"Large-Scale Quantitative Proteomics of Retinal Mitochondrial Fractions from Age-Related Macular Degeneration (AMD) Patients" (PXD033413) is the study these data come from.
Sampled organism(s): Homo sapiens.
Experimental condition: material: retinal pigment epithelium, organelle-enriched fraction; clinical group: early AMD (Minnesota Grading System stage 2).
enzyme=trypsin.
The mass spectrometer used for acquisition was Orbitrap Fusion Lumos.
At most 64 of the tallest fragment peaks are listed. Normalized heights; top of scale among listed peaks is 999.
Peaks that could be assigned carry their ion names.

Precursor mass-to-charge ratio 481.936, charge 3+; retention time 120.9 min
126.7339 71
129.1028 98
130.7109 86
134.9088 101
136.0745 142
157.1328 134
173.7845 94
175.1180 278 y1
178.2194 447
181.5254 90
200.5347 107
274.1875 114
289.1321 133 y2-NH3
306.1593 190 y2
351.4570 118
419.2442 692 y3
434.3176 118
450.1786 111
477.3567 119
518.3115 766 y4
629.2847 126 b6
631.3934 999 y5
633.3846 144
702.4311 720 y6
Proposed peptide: GSLNEQIALVLMR [0.99]
Molecular formula: C62H110N18O19S
Calculated mass: 1442.7915 Da
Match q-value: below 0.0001
Protein's organism: Homo sapiens
Order not shown by the fragments: G1-Q6